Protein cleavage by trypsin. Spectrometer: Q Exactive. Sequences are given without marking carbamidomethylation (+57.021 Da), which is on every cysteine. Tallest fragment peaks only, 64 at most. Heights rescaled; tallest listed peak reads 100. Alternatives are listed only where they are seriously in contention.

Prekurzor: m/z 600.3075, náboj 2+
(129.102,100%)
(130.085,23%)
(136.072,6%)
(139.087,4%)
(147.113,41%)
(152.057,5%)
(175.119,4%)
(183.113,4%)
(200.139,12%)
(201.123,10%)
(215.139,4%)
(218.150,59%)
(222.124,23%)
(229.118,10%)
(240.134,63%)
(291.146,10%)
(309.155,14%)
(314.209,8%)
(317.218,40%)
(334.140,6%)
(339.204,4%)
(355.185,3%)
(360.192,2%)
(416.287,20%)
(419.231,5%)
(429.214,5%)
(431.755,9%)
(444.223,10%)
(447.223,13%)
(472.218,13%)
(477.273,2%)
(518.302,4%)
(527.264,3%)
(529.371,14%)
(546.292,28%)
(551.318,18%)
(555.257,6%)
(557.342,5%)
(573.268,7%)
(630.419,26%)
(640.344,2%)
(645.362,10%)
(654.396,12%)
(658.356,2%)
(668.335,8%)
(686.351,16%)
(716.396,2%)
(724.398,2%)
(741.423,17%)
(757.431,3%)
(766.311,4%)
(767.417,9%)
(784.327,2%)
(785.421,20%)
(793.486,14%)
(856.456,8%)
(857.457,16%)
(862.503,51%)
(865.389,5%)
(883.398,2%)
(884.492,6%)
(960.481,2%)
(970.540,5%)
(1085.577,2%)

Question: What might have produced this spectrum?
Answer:
- (pyro)-QKS(ph)YTLVVAK - 99%

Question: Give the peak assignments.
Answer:
- 129.102: y1-H2O
- 130.085: y1-NH3
- 147.113: y1
- 200.139: y2-H2O
- 201.123: y2-NH3
- 215.139: internal TL
- 218.150: y2
- 222.124: b2-H2O
- 240.134: b2
- 309.155: b3-H3PO4
- 314.209: internal TLV
- 317.218: y3
- 416.287: y4
- 431.755: y8-H3PO4++
- 472.218: b4-H3PO4
- 477.273: internal YTLV
- 529.371: y5
- 551.318: parent-H3PO4++
- 573.268: b5-H3PO4
- 630.419: y6
- 686.351: b6-H3PO4
- 766.311: b6-H2O
- 784.327: b6
- 785.421: b7-H3PO4
- 793.486: y7
- 862.503: y8-H3PO4
- 865.389: b7-H2O
- 883.398: b7
- 884.492: b8-H3PO4
- 960.481: y8
Likely co-fragmented peptide: LDIDSPPITAR [z=2] - y1 175.119, b2 229.118, y5 557.342, y6 654.396, y7 741.423, y8 856.456